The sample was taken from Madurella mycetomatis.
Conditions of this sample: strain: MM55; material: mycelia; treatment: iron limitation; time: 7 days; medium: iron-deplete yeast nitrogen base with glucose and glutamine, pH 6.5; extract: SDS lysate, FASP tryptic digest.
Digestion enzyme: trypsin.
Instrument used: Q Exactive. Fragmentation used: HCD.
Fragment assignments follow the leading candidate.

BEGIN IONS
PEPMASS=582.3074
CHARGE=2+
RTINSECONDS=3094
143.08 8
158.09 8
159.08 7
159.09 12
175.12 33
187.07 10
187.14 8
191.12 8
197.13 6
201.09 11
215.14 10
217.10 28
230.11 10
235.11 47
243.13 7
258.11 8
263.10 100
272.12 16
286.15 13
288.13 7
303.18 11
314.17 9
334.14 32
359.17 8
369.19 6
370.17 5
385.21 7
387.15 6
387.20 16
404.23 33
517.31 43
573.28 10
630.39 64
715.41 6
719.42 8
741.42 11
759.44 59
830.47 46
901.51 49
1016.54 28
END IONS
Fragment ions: 175.12 y1 +R, 303.18 y2 +Q, 404.23 y3 +T, 517.31 y4 +I, 630.39 y5 +L, 759.44 y6 +E, 830.47 y7 +A, 901.51 y8 +A, 1016.54 y9 +D, 263.10 b2 +FD, 334.14 b3 +A, 158.09 y1-NH3, 286.15 y2-NH3, 387.20 y3-NH3, 741.42 y6-H2O, 235.11 a2, 143.08 internal AA, 159.08 internal DA-CO, 187.07 internal DA, 187.14 internal IT-CO, 197.13 internal IT-H2O, 201.09 internal AE, 215.14 internal IT, 230.11 internal TQ, 243.13 internal EL, 258.11 internal DAA, 272.12 internal AAE, 314.17 internal AEL, 385.21 internal AAEL, 387.15 internal DAAE
Peptide matches:
#1 FDAAELITQR - firm, 99%
Modifications: none
Chemical formula: C51H82N14O17
Matched intensity: 88%
Bonds covered: 9 of 9
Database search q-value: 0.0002
Protein: Prohibitin (MMYC01_201135, A0A175WDS8)
Position in protein: 134-143
Cleavage: one end was not made by the enzyme
Residues the ladder does not order: none